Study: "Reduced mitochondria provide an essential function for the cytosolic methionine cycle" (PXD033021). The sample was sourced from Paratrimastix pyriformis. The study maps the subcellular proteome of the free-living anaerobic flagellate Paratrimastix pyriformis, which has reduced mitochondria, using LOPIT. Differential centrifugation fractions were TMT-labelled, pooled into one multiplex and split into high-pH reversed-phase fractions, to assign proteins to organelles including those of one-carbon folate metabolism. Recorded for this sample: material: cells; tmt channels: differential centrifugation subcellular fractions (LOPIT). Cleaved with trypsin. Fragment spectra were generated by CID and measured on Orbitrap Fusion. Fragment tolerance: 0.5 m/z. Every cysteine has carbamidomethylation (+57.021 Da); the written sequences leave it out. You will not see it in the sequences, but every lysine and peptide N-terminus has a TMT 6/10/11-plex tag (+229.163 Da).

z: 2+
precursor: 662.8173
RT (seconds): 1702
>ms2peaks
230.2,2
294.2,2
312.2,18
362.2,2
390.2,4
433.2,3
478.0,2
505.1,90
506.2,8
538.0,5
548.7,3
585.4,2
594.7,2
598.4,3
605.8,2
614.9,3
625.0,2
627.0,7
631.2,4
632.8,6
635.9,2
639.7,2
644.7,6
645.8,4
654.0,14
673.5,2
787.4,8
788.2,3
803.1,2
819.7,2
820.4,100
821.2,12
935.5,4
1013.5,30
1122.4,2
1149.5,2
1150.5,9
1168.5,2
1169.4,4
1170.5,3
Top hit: CDPANPEHR
P(correct): 0.99
Chemical formula: C51[13C]4H86N17[15N]O18S
Mass error: +0.6 ppm
Matched intensity: 80%
Source protein: DNA helicase (PAPYR_5678, A0ABQ8ULA4)
Position in protein: 1292-1300
Species: Paratrimastix pyriformis
Observed mass: 1323.620 Da
Residues whose order the peaks leave open: P3-A4, P6-E7
Identified fragments:
| m/z | ion |
|---|---|
| 294.2 | y2-H2O |
| 312.2 | y2 |
| 362.2 | a1 |
| 390.2 | b1 |
| 505.1 | b2 |
| 506.2 | b2 M+1 |
| 654.0 | precursor-H2O 2+ |
| 673.5 | b4 |
| 787.4 | b5 |
| 788.2 | b5 M+1 |
| 820.4 | y7 |
| 821.2 | y7 M+1 |
| 935.5 | y8 |
| 1013.5 | b7 |
| 1150.5 | b8 |